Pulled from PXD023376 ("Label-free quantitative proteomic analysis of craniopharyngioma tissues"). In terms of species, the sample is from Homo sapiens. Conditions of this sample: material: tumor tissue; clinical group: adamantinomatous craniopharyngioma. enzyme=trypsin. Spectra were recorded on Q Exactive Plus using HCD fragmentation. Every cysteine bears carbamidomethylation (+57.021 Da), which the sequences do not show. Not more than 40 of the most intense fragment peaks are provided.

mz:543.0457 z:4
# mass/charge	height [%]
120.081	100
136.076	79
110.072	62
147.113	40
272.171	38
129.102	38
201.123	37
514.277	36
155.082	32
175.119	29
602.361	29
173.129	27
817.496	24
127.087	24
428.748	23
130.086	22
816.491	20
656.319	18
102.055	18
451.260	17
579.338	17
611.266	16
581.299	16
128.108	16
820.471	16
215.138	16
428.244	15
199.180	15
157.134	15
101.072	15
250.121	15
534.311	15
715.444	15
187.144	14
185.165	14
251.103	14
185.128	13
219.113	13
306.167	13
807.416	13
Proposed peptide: PRPYPPNVGEEIQIGHIPR
Match probability: 0.80
Not ruled out: none
Assigned peaks: 101.072 imm. Q, 102.055 imm. E, 110.072 imm. H, 136.076 imm. Y, 175.119 y1, 272.171 y2, 306.167 b5^2, 514.277 b4, 579.338 y5, 820.471 y7